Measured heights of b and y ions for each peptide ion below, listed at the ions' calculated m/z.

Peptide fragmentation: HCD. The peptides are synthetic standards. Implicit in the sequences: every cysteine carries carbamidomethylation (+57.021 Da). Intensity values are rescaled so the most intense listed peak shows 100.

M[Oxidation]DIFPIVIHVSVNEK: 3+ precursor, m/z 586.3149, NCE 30
(147.11, 31) "y1"
(263.07, 50) "b2"
(276.16, 4) "y2"
(376.15, 52) "b3"
(406.72, 22) "y7^2"
(463.26, 9) "y8^2"
(512.79, 16) "y9^2"
(569.33, 83) "y10^2"
(576.30, 25) "y5"
(617.86, 100) "y11^2"
(675.37, 38) "y6"
(691.40, 67) "y12^2"
(812.43, 28) "y7"
(925.51, 48) "y8"
(1024.58, 16) "y9"
(1234.72, 7) "y11"

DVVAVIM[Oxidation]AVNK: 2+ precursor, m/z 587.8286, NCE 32
(147.11, 6) "y1"
(215.10, 100) "b2"
(261.16, 22) "y2"
(289.65, 1) "y5^2"
(314.17, 54) "b3"
(346.19, 4) "y6^2"
(360.22, 6) "y3"
(385.21, 38) "b4"
(395.73, 7) "y7^2"
(431.25, 11) "y8^2"
(480.78, 4) "y9^2"
(484.28, 8) "b5"
(578.30, 22) "y5"
(597.36, 1) "b6"
(691.38, 44) "y6"
(744.40, 1) "b7"
(790.45, 35) "y7"
(815.43, 2) "b8"
(861.49, 49) "y8"
(914.50, 1) "b9"
(960.55, 17) "y9"

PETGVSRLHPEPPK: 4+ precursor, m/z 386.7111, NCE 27
(147.11, 20) "y1"
(171.11, 2) "y3^2"
(227.10, 45) "b2"
(244.17, 21) "y2"
(284.16, 100) "y5^2"
(326.51, 7) "b9^3"
(328.15, 3) "b3"
(341.22, 89) "y3"
(352.69, 2) "y6^2"
(354.20, 3) "y9^3"
(358.86, 4) "b10^3"
(364.19, 7) "b7^2"
(385.17, 4) "b4"
(401.88, 32) "b11^3"
(406.23, 4) "y11^3"
(420.73, 6) "b8^2"
(434.23, 36) "b12^3"
(439.91, 17) "y12^3"
(470.26, 4) "y4"
(482.93, 8) "y13^3"
(487.28, 4) "y8^2"
(489.26, 55) "b9^2"
(530.80, 10) "y9^2"
(537.79, 8) "b10^2"
(567.31, 10) "y5"
(580.33, 4) "y10^2"
(602.31, 26) "b11^2"
(608.84, 12) "y11^2"
(650.84, 4) "b12^2"
(659.37, 6) "y12^2"
(727.37, 4) "b7"
(840.46, 9) "b8"
(977.52, 7) "b9"